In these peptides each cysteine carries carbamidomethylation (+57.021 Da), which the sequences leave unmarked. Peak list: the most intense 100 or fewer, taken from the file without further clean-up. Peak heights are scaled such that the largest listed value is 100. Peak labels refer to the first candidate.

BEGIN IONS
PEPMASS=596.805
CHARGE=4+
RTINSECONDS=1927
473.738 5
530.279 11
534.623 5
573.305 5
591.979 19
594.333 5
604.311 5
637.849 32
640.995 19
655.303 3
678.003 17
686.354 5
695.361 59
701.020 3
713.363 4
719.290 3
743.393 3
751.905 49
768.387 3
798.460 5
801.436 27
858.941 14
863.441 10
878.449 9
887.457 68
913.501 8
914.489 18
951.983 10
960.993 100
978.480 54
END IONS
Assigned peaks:
- y_5, 604.31
- y_8²⁺, 473.74
- y_9²⁺, 530.28
- y_10²⁺, 594.33
- y_11²⁺, 637.85
- y_12²⁺, 695.36
- y_13²⁺, 751.91
- y_14²⁺, 801.44
- y_14³⁺, 534.62
- y_15²⁺, 858.94
- y_16²⁺, 887.46
- y_16³⁺, 591.98
- y_17²⁺, 960.99
- y_17³⁺, 641.00
- y_12-H2O²⁺, 686.35
- y_13-NH3²⁺, 743.39
- y_16-H2O²⁺, 878.45
- y_17-H2O²⁺, 951.98
Suggested sequence: TFSQFGDVIDSKIINDRESGR (prob. 99%)
Formula: C102H162N30O36
Bond coverage: 11 of 20
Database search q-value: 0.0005
Observed mass: 2383.191 Da
Stretches of unproven order: T1-Q4, I14-D16, R17-R21

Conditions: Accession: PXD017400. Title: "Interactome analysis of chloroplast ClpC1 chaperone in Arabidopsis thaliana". The sample comes from Arabidopsis thaliana. In vivo substrate trapping of the chloroplast chaperone CLPC1 in Arabidopsis thaliana. Rosette leaf extracts from plants expressing STREPII-tagged CLPC1 wild type or a Walker B trap mutant were affinity purified and analysed by gel-slice LC-MS/MS to find enriched interactors. Sample conditions: material: rosette leaf, StrepTactin affinity eluate. Proteins were proteolysed with trypsin. Analysis was carried out on Q Exactive.